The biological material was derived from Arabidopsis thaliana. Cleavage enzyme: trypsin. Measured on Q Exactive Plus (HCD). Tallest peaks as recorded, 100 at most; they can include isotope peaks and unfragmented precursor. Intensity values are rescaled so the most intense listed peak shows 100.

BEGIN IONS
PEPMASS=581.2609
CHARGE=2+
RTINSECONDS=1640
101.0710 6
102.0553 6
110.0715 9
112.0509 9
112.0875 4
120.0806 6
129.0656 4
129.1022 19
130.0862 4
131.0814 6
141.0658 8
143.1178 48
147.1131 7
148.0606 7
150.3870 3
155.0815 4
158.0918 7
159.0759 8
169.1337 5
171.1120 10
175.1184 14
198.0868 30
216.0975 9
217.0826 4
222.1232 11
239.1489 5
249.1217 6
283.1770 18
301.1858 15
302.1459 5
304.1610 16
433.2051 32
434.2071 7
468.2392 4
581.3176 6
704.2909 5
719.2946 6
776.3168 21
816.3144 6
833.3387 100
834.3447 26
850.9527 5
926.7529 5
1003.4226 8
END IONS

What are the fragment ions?
y8 (833.3387), internal GI-CO (143.1178), y3 (433.2051), b3-H2O (198.0868), y8 isotope (834.3447), y7 (776.3168), y2 (304.1610), internal GI (171.1120), b3 (216.0975), b2-H2O (141.0658), b2 (159.0759), y3 isotope (434.2071), y1 (148.0606), immonium E (102.0553), y6 (719.2946), y8-NH3 (816.3144), a2 (131.0814), immonium R-NH3 (112.0875)

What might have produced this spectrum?
GTGIGGGNDERE [99%]

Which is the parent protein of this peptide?
ATP-dependent zinc metalloprotease FTSH 2, chloroplastic (FTSH2, O80860), residues 336 to 347 (other genes whose proteins hold it: 10).